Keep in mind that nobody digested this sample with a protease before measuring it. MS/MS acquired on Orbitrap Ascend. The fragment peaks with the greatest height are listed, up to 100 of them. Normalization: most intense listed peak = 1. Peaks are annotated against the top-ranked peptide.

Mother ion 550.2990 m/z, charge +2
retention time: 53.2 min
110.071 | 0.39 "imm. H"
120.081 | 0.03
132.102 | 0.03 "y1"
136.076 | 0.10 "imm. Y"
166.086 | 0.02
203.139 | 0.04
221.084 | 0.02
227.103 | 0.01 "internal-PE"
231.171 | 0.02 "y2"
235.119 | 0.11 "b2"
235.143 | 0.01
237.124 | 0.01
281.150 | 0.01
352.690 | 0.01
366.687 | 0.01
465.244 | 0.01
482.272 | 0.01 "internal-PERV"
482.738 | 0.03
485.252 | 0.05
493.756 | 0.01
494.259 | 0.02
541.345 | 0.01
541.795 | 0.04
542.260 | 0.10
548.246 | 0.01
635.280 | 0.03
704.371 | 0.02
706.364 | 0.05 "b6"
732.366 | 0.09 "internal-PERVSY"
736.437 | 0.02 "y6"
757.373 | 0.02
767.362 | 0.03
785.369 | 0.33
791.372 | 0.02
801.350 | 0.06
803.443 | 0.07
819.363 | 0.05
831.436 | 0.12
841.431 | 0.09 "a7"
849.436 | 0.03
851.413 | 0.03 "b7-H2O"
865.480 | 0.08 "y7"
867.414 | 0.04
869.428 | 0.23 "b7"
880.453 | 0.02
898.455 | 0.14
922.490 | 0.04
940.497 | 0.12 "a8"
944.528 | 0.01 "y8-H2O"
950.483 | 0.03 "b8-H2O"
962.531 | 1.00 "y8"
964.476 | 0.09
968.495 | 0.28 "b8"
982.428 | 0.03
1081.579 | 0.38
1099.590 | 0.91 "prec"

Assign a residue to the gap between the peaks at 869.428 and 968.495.
gap=99.067; residue=valine (V); residue mass=99.068

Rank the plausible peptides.
HPERVSYVL - high

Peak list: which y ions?
y1, y2, y6, y7 and y8.

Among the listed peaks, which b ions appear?
b2, b6, b7 and b8.

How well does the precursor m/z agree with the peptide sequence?
theoretical_mz=550.2984; error=+1.1 ppm.

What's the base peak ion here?
Identity of m/z 962.531: y8 - the last 8 residues (PERVSYVL), charge 1+.